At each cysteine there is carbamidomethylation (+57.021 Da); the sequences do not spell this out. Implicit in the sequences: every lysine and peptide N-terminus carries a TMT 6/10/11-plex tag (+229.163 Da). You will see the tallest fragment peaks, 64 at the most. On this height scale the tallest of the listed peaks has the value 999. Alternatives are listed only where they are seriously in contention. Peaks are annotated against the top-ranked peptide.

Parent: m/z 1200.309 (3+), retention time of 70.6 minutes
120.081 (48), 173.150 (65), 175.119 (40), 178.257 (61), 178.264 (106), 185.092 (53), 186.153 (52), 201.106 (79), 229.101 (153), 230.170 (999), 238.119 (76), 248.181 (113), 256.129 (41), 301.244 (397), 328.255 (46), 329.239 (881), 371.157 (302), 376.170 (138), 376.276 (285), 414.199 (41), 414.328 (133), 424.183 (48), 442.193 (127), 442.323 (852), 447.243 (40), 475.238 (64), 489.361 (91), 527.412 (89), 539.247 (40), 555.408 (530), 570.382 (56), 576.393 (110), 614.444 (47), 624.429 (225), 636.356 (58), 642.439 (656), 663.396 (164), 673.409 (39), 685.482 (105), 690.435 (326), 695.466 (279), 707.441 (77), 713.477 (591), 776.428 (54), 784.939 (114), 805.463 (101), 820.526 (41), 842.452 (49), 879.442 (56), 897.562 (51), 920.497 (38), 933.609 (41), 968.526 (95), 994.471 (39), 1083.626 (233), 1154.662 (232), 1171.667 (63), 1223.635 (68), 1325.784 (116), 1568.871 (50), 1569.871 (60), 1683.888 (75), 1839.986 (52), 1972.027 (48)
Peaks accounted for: 376.276 [y1]; 489.361 [y2]; 576.393 [y3]; 690.435 [y4]; 805.463 [y5]; 968.526 [y6]; 1325.784 [y7]; 663.396 [y7++]; 1568.871 [y9]; 784.939 [y9++]; 1683.888 [y10]; 842.452 [y10++]; 1839.986 [y12]; 920.497 [y12++]; 329.239 [b1]; 442.323 [b2]; 555.408 [b3]; 642.439 [b4]; 713.477 [b5]; 897.562 [b7]; 1083.626 [b9]; 1154.662 [b10]; 673.409 [y4-NH3]; 776.428 [y9-NH3++]; 624.429 [b4-H2O]; 695.466 [b5-H2O]; 301.244 [a1]; 414.328 [a2]; 527.412 [a3]; 614.444 [a4]; 685.482 [a5]; 185.092 [internal-PS]; 201.106 [internal-PM-CO]; 229.101 [internal-PM]; 238.119 [internal-SAP-H2O]; 256.129 [internal-SAP]; 371.157 [internal-PSAD]; 376.170 [internal-PMF]; 442.193 [internal-PSADA]; 475.238 [internal-PMFV]; 539.247 [internal-PSADAP]; 636.356 [internal-DKY]; 120.081 [imm(F)]; 230.170 [tag ion]; 1569.871 [y9 isotope]
Proposed peptide: VIISAPSADAPMFVMGVN(+0.98)QDKYDNSLK, 99%
Chemical formula: C152[13C]12H263N34[15N]3O48S2
Explained intensity: 89%
Backbone bonds with an ion: 18 of 26
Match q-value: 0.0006
Residues whose order the peaks leave open: P6-S7, A8-D9, P11-M15, G16-V17, Q19-D20

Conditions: This sample is of Cricetulus griseus origin. Conditions of this sample: tmt channels: CHO-K1-IgG cells, CHL-YN-IgG cells, lung tissue (triplicates); fraction: 12. The digest was prepared with trypsin. MS2 spectra: HCD, acquired on Orbitrap Fusion Lumos.